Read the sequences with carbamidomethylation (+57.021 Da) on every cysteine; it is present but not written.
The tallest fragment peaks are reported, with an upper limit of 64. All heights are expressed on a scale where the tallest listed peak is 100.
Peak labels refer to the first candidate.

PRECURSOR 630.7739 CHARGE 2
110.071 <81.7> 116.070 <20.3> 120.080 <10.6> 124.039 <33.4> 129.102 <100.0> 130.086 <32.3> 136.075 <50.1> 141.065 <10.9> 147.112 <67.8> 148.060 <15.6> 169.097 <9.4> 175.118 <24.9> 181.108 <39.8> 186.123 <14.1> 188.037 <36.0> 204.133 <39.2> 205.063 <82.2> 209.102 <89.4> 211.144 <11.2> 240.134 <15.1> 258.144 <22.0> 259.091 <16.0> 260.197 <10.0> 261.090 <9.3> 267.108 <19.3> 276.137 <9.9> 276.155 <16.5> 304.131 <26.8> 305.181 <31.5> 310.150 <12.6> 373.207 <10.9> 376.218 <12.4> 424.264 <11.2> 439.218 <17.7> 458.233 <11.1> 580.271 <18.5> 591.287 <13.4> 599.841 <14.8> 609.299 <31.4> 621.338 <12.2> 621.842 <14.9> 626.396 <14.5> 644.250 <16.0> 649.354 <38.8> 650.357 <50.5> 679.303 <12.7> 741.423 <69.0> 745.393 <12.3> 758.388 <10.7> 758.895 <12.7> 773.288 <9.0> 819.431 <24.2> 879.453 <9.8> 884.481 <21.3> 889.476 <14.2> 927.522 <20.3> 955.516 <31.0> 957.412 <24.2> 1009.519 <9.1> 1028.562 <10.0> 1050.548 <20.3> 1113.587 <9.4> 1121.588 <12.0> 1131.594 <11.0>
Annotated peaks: 110.071 = imm(H) | 141.065 = b2-CH4SO | 148.060 = y1 | 205.063 = b2 | 240.134 = b3-CH4SO | 259.091 = y2-H2O | 276.137 = a3 | 304.131 = b3 | 644.250 = y5 | 773.288 = y6 | 957.412 = y8
Peptide: GM(+15.99)VAIEHETEE (confident, 99%)
PTMs: oxidation on M2; Formula: C51H81N13O22S; Monoisotopic mass: 1259.5340 Da; Share of listed intensity explained: 19%; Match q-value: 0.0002; Protein match: Large ribosomal subunit protein bL32 (rpmF, A0A0T7AMZ8); Protein positions: 51-61; Protein's organism: Prevotella intermedia; Neutral mass: 1259.533 Da; Order not fixed by the main ion series: G1-M2, A4-I5, H7-E10
Looks chimeric with: HATLADPLYEK/2 at m/z 629.33, with 147.112 = y1 | 209.102 = b2 | 276.155 = y2 | 310.150 = b3 | 439.218 = y3 | 609.299 = b6 | 649.354 = y5 | 819.431 = b8

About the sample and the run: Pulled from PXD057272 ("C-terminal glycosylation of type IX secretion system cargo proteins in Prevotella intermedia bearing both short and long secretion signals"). This sample is of Prevotella intermedia ATCC 25611 = DSM 20706 origin. Experimental condition: strain: ATCC 25611; medium: brain-heart infusion and tryptic soy broth with hemin, vitamin K and cysteine; time: 24 h growth. Protein digestion was performed with trypsin. Mass spectrometer: Orbitrap Fusion Lumos.